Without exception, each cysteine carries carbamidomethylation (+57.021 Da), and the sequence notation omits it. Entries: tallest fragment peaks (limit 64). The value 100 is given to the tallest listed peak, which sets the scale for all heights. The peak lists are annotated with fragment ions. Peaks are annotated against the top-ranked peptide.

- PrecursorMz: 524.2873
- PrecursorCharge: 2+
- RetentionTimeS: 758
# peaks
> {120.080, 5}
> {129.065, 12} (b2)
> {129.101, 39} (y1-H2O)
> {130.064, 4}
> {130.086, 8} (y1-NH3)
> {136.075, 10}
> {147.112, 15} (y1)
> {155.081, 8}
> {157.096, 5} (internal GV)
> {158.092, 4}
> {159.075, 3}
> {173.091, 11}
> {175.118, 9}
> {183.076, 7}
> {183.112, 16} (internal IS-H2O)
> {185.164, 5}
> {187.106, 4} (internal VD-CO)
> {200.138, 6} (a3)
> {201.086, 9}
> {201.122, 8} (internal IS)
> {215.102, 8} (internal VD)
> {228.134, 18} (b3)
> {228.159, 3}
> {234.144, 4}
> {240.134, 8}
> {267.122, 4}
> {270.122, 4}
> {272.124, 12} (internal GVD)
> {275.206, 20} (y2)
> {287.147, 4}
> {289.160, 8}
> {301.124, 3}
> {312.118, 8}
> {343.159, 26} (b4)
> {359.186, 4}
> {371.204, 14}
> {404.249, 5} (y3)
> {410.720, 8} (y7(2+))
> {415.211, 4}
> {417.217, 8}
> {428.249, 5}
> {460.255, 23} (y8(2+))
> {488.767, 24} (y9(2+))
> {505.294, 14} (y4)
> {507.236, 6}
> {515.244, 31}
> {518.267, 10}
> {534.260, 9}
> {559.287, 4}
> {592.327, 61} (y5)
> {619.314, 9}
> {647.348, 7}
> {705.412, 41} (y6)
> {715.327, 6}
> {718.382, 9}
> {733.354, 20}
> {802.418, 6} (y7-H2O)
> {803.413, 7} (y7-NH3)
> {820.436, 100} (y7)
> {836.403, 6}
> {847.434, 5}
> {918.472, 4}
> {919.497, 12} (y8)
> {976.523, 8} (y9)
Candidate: AGVDISTEKK (confidence 99%)
Modifications: none
Elemental formula: C44H78N12O17
Monoisotopic mass: 1046.5608 Da
Error: -0.7 ppm
Matched intensity: 64%
Bonds covered: 9 of 9
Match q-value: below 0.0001
Protein: HTH cro/C1-type domain-containing protein (mbf-1, Q9XTV4)
Position in protein: 41-50
Protein's organism: Caenorhabditis elegans
Residues whose order the peaks leave open: none

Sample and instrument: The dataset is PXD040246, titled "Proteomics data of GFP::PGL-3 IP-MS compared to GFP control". This sample is of Caenorhabditis elegans origin. Sample conditions: material: embryos; treatment: heat stress (26 °C); extract: GFP-Trap immunoprecipitation. The proteins were cleaved with trypsin. The peptide ions were fragmented by HCD; the mass spectrometer was Orbitrap Exploris 480.